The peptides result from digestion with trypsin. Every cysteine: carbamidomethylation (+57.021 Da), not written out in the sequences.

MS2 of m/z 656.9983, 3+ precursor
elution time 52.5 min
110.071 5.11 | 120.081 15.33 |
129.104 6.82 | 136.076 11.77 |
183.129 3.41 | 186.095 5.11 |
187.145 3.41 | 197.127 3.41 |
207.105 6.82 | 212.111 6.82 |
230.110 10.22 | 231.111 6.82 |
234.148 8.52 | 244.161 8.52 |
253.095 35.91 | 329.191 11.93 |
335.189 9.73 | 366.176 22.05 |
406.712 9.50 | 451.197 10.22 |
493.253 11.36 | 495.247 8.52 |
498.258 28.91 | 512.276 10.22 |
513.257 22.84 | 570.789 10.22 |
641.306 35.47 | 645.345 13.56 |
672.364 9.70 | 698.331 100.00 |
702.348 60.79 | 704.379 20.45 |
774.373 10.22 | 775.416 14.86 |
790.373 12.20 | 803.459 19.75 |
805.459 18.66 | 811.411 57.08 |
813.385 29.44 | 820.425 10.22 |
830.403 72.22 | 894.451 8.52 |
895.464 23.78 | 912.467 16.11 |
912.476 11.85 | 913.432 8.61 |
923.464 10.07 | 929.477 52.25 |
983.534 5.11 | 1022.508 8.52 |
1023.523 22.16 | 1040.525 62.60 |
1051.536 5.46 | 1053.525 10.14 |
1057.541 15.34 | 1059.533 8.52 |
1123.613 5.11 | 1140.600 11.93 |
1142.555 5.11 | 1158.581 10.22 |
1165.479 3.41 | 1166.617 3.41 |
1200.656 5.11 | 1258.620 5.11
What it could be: {"DHIFQGLTQVQGFYTSK": 0.99}
PTMs: none | Elemental formula: C90H133N23O27 | Calculated monoisotopic mass: 1967.9741 Da | Explained intensity: 62% | Neutral mass: 1967.973 Da
Ion assignments: 698.331 -> b6+, 830.403 -> y7+, 1040.525 -> b9+, 702.348 -> y6+, 811.411 -> b7+, 929.477 -> y8+, 253.095 -> b2+, 641.306 -> b5+, 813.385 -> y7-NH3+, 498.258 -> y4+, 366.176 -> b3+, 912.467 -> b8+, 1057.541 -> y9+, 120.081 -> imm F, 136.076 -> imm Y, 570.789 -> y10-H2O++, 1158.581 -> y10+, 335.189 -> y3+, 234.148 -> y2+, 894.451 -> b8-H2O+, 1022.508 -> b9-H2O+, 129.104 -> y1-H2O+, 110.071 -> imm H